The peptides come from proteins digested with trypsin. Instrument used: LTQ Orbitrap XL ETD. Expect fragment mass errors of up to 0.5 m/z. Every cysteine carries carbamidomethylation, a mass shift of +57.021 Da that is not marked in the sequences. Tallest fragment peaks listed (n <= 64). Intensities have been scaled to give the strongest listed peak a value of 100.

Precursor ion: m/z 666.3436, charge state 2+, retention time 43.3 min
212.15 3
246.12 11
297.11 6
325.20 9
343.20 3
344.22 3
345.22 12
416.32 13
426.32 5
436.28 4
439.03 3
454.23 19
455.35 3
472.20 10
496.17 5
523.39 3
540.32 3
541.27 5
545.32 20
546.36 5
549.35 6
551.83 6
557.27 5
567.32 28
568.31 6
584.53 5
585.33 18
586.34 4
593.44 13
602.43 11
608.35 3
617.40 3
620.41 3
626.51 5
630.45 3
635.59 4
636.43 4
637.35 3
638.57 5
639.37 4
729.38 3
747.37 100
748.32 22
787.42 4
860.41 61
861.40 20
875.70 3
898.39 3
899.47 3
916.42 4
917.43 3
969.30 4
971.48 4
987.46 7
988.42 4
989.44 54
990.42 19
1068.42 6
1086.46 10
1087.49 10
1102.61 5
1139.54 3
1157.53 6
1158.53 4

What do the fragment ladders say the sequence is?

Taking the precursor at m/z 666.3436 with its charge of 2+, we get a neutral mass of 1330.673 Da.

y ladder, read from the C-terminal end, beginning with water plus a proton (19.018):
y2 246.12: +227.10 = possibly A + R, or K/Q + V, or L/I + N
y3 345.22: +99.10 = V
y4 416.32: +71.10 = A
y5 545.32: +129.00 = E
y7 747.37: +202.05 = possibly A + M, or D + S, or T + T
y8 860.41: +113.04 = L/I
y9 989.44: +129.03 = E
y10 1102.61: +113.17 = L/I
Whole peptide (MH+) minus the last y ion: 229.07 = possibly D + N, or K/Q + T

In the b series, reading runs from the N-terminus and begins at a proton (1.007):
b? 343.20: +342.19 = possibly R + W
b? 472.20: +129.00 = E
b? 585.33: +113.13 = L/I
b? 787.42: +202.09 = possibly A + M, or D + S, or T + T
b? 916.42: +129.00 = E
b? 987.46: +71.04 = A
b? 1086.46: +99.00 = V
b? 1157.53: +71.07 = A
Subtracting water and the last b ion from MH+: 156.14 = R

Combined: {229.07}LEL{202.09}EAVAR. These steps give only the mass of each gap. Leu and Ile weigh the same, so both are written L.

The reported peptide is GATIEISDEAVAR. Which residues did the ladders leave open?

229.07 Da is GAT, whose residues add up to 229.106.
202.09 Da is SD, whose residues add up to 202.059.
Total: 1330.673 Da calculated, 1330.673 Da from the precursor.

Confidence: 0.99
Explained peaks: y7 = 747.37; y8 = 860.41; y9 = 989.44; b6-H2O = 567.32; y7 isotope = 748.32; y8 isotope = 861.40; y5 = 545.32; b5-H2O = 454.23; y9 isotope = 990.42; b6 = 585.33; y4 = 416.32; y11-H2O^2 = 593.44; y3 = 345.22; y2 = 246.12; y11^2 = 602.43; b11 = 1086.46; b5 = 472.20; b4-H2O = 325.20; b10 = 987.46; b11-H2O = 1068.42; y10^2 = 551.83; b12 = 1157.53; b6-H2O isotope = 568.31; y5 isotope = 546.36; y10 = 1102.61; a6 = 557.27; b12 isotope = 1158.53; b6 isotope = 586.34; b10 isotope = 988.42; b8 = 787.42; b9 = 916.42; y9-H2O = 971.48; b4 = 343.20; y7-H2O = 729.38; b3-H2O = 212.15; b9-H2O = 898.39; b12-H2O = 1139.54; b5-H2O isotope = 455.35